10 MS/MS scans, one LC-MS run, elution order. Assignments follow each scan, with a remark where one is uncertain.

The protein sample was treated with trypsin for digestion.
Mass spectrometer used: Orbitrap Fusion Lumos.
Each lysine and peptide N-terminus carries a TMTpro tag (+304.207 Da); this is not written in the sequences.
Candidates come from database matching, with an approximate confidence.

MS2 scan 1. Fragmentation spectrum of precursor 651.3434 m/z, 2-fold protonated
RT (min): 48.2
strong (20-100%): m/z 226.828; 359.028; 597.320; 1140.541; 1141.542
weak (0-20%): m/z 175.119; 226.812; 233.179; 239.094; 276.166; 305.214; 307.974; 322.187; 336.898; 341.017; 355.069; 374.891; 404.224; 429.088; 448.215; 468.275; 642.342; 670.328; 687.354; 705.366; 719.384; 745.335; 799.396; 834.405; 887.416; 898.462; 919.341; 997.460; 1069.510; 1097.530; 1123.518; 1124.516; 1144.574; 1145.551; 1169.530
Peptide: YEW[Oxidation]VQTR
Match probability: 0.90
Formula: C53[13C]7H89N13[15N]2O17
Calculated mass: 1300.6736 Da
Cleavages seen: 6 of 6
Measured neutral mass: 1300.672 Da
Stretches of unproven order: none
Fragment matches:
* 175.119 = y(1)
* 276.166 = y(2)
* 305.214 = intact tag
* 404.224 = y(3)
* 468.275 = b(1)
* 597.320 = b(2)
* 642.342 = precursor-H2O(2+)
* 687.354 = y(5)-H2O
* 705.366 = y(5)
* 799.396 = b(3)
* 834.405 = y(6)
* 898.462 = b(4)

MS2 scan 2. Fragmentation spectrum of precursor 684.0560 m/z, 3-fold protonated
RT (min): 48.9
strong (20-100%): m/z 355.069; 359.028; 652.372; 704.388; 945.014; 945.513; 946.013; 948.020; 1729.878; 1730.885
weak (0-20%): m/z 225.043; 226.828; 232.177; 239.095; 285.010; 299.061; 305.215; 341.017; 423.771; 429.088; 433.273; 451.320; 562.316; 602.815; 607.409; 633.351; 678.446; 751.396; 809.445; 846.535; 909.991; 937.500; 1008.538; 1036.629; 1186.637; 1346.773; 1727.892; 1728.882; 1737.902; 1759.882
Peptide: no confident match
Measured neutral mass: 2049.146 Da

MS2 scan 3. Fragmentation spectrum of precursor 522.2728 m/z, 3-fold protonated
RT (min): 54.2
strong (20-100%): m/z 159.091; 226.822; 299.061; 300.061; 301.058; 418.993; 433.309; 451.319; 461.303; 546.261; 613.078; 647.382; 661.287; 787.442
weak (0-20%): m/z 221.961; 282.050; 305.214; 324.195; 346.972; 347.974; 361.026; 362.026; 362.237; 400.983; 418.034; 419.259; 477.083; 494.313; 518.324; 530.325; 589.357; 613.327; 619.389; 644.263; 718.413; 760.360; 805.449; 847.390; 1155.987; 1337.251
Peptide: GVWASVN[Deamidated]GEGQR
Match probability: 0.99
Formula: C61[13C]7H106N18[15N]2O22
Calculated mass: 1563.7966 Da
Cleavages seen: 7 of 11
Measured neutral mass: 1563.797 Da
Stretches of unproven order: G8-R12
Fragment matches:
* 159.091 = Imm-W
* 305.214 = intact tag
* 362.237 = b(1)
* 433.309 = a(2)
* 461.303 = b(2)
* 546.261 = y(5)
* 619.389 = a(3)
* 644.263 = y(6)-NH3
* 647.382 = b(3)
* 661.287 = y(6)
* 718.413 = b(4)
* 760.360 = y(7)
* 787.442 = b(5)-H2O
* 805.449 = b(5)
* 847.390 = y(8)

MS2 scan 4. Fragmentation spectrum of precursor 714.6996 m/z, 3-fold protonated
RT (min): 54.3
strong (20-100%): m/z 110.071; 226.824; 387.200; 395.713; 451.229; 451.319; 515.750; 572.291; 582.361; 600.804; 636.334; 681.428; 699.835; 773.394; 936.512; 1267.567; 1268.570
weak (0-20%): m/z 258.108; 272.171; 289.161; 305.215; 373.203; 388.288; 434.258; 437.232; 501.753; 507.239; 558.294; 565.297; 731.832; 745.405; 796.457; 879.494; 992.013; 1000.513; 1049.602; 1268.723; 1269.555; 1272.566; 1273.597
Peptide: EMAHQELGMEVMK with an M+1 precursor
Match probability: 0.90
Formula: C79[13C]14H155N19[15N]4O27S3
Calculated mass: 2140.0976 Da
Cleavages seen: 11 of 12
From protein: Translation initiation factor IF-3 (infC, A0A1Z3N990)
Measured neutral mass: 2141.077 Da (M+1 peak)
Stretches of unproven order: M9-E10
Fragment matches:
* 110.071 = Imm-H
* 258.108 = int QE
* 305.215 = intact tag
* 387.200 = b(4)(2+)
* 434.258 = b(1)
* 451.229 = b(5)(2+)
* 451.319 = y(1)
* 507.239 = b(6)-NH3(2+)
* 515.750 = b(6)(2+)
* 565.297 = b(2)
* 572.291 = b(7)(2+)
* 582.361 = y(2)
* 600.804 = b(8)(2+)
* 636.334 = b(3)
* 681.428 = y(3)
* 773.394 = b(4)

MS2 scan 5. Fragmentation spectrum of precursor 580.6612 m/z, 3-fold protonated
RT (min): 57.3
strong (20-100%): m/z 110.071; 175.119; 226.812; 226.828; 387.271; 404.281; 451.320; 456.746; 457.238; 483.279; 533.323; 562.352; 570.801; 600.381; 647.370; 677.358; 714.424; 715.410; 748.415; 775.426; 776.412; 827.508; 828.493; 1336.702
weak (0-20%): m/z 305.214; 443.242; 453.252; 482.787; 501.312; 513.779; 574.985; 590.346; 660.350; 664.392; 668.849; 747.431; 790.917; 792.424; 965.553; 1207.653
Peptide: VEGGQHLN[Deamidated]VNVLR
Match probability: 0.85
Lower-ranked matches: VEGGQ[Deamidated]HLNVNVLR, 0.10
Positional isomers that this scan does not fully resolve.
Formula: C69[13C]7H127N21[15N]2O23
Calculated mass: 1738.9651 Da
Cleavages seen: 11 of 12
Measured neutral mass: 1738.962 Da
Stretches of unproven order: V11-L12
Fragment matches for the first candidate:
* 110.071 = Imm-H
* 175.119 = y(1)
* 305.214 = intact tag
* 387.271 = y(3)
* 404.281 = b(1)
* 456.746 = b(6)(2+)
* 483.279 = y(8)(2+)
* 501.312 = y(4)
* 533.323 = b(2)
* 562.352 = a(3)
* 570.801 = b(8)(2+)
* 574.985 = precursor-NH3(3+)
* 590.346 = b(3)
* 600.381 = y(5)
* 647.370 = b(4)
* 668.849 = y(12)(2+)
* 677.358 = b(10)(2+)
* 715.410 = y(6)
* 747.431 = a(5)
* 775.426 = b(5)
* 828.493 = y(7)
* 965.553 = y(8)
* 1207.653 = y(11)
* 1336.702 = y(12)

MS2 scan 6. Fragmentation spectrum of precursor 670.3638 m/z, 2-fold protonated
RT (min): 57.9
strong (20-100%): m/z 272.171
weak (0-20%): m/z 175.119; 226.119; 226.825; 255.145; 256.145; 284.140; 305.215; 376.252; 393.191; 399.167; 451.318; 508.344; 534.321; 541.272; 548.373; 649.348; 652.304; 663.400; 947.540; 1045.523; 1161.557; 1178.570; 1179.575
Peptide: ALITQ[Deamidated]DMSR
Match probability: 0.50
Lower-ranked matches: other, 0.50
Measured neutral mass: 1338.713 Da
Fragment matches:
* 175.119 = y(1)
* 305.215 = intact tag
* 376.252 = b(1)
* 393.191 = y(3)
* 947.540 = b(6)

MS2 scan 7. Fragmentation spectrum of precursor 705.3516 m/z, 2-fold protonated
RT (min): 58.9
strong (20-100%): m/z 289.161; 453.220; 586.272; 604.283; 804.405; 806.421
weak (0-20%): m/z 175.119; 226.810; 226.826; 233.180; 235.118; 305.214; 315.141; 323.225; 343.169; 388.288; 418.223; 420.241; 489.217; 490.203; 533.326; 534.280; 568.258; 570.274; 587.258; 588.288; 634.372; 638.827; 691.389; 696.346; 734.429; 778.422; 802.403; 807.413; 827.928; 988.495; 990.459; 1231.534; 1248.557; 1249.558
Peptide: DLTGDPW[Dioxidation]GGR
Match probability: 0.90
Formula: C54[13C]7H93N15[15N]2O21
Calculated mass: 1408.6907 Da
Cleavages seen: 7 of 9
Measured neutral mass: 1408.689 Da
Stretches of unproven order: P6-W7
Fragment matches:
* 175.119 = y(1)
* 289.161 = y(3)
* 305.214 = intact tag
* 420.241 = b(1)
* 489.217 = y(4)-H2O
* 490.203 = y(4)-NH3
* 533.326 = b(2)
* 587.258 = y(5)-NH3
* 604.283 = y(5)
* 634.372 = b(3)
* 691.389 = b(4)
* 696.346 = precursor-H2O(2+)
* 778.422 = a(5)
* 806.421 = b(5)
* 990.459 = y(9)

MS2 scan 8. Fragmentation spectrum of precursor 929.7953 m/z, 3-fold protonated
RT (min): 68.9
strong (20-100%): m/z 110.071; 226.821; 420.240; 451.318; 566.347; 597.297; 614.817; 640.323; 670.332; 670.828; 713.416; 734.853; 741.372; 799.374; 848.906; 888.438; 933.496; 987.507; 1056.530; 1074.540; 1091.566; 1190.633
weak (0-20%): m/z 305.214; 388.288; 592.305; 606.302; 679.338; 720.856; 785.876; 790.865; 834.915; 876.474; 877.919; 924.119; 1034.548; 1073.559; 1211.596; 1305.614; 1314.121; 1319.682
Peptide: DGYTFVSHQQ[Deamidated]EVGTGYFDK
Match probability: 0.70
Lower-ranked matches: DGYTFVSHQ[Deamidated]QEVGTGYFDK, 0.30
Positional isomers that this scan does not fully resolve.
Measured neutral mass: 2786.364 Da
Fragment matches for the first candidate:
* 110.071 = Imm-H
* 305.214 = intact tag
* 420.240 = b(1)
* 451.318 = y(1)
* 566.347 = y(2)
* 597.297 = b(8)-H2O(2+)
* 606.302 = b(8)(2+)
* 640.323 = b(3)
* 670.332 = b(9)(2+)
* 670.828 = b(9)(2+) isotope
* 713.416 = y(3)
* 734.853 = b(10)(2+)
* 741.372 = b(4)
* 790.865 = b(11)-NH3(2+)
* 799.374 = b(11)(2+)
* 848.906 = b(12)(2+)
* 876.474 = y(4)
* 888.438 = b(5)
* 924.119 = precursor-NH3(3+)
* 933.496 = y(5)
* 987.507 = b(6)
* 1034.548 = y(6)
* 1056.530 = b(7)-H2O
* 1073.559 = y(7)-H2O
* 1074.540 = b(7)
* 1091.566 = y(7)
* 1190.633 = y(8)
* 1211.596 = b(8)
* 1319.682 = y(9)

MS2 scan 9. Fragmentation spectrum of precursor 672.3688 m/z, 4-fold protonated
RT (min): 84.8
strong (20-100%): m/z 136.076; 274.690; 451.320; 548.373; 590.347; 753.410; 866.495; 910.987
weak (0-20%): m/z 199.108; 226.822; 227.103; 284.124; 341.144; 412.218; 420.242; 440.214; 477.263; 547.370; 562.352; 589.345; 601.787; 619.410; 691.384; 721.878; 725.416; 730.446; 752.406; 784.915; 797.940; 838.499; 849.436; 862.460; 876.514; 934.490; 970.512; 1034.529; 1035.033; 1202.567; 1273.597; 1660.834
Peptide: not identified
Measured neutral mass: 2685.446 Da

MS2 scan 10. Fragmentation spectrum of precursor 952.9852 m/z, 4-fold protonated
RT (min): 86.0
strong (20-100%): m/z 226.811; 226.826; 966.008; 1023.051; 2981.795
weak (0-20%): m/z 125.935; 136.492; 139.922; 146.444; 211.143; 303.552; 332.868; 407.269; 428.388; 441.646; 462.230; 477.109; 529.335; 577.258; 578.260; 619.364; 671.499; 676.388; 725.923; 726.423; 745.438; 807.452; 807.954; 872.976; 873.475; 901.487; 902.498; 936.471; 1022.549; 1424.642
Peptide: DIKEQEVYMGEIPLMTDNGTFVIN[Deamidated]GTER
Match probability: 0.90
Formula: C154[13C]14H268N36[15N]4O55S2
Calculated mass: 3807.9196 Da
Cleavages seen: 10 of 27
Measured neutral mass: 3807.912 Da
Stretches of unproven order: D1-E6, P13-T20, F21-I23, G25-R28
Fragment matches:
* 462.230 = y(4)
* 577.258 = y(5)
* 676.388 = b(6)(2+)
* 725.923 = b(7)(2+)
* 726.423 = b(7)(2+) isotope
* 807.452 = b(8)(2+)
* 807.954 = b(8)(2+) isotope
* 872.976 = b(9)(2+)
* 873.475 = b(9)(2+) isotope
* 901.487 = b(10)(2+)
* 936.471 = y(8)
* 966.008 = b(11)(2+)
* 1022.549 = b(12)(2+)